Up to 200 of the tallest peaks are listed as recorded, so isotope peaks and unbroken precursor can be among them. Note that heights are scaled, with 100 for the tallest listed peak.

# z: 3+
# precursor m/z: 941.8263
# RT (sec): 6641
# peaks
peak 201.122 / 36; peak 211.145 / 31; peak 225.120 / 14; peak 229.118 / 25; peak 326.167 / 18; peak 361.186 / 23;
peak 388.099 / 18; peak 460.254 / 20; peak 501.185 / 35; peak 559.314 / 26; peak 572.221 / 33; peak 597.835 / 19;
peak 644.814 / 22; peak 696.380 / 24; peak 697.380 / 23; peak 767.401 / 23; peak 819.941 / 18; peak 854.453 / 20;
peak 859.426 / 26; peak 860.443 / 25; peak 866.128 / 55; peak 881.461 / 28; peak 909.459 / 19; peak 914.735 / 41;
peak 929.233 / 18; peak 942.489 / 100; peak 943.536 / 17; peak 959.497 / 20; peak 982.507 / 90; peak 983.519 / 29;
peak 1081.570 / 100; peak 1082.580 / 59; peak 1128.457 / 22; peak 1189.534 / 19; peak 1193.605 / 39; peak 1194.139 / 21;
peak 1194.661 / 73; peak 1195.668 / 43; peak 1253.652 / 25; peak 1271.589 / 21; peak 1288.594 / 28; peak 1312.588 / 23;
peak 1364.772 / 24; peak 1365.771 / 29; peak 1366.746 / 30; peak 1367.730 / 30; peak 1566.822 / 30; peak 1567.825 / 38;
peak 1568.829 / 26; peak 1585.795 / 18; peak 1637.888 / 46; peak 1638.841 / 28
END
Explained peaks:
  361.186 y3+ +ADR
  460.254 y4+ +V
  559.314 y5+ +V
  696.380 y6+ +H
  767.401 y7+ +A
  881.461 y8+ +N
  982.507 y9+ +T
  1081.570 y10+ +V
  1194.661 y11+ +I
  597.835 y11++
  1364.772 y13+ +GL
  1566.822 y15+ +SD
  1637.888 y16+ +A
  229.118 b2+ +EV
  326.167 b3+ +P
  860.443 y17-NH3++
  201.122 a2+
  211.145 internal PI
  983.519 y9+ M+1
  1082.580 y10+ M+1
  1195.668 y11+ M+1
  1365.771 y13+ M+1
  1567.825 y15+ M+1
  1568.829 y15+ M+2
Peptide: EVPISNGSGFVVASDGLIVTNAHVVADR, probability 99%
Modifications: none; Precursor error: +0.3 ppm; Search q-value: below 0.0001; Protein match: Serine protease HTRA2, mitochondrial (Htra2, Q9JIY5); Precursor neutral mass: 2822.457 Da

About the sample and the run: Species sampled: Mus musculus. Digest: trypsin. Fragmentation: HCD; instrument: Orbitrap Exploris 480.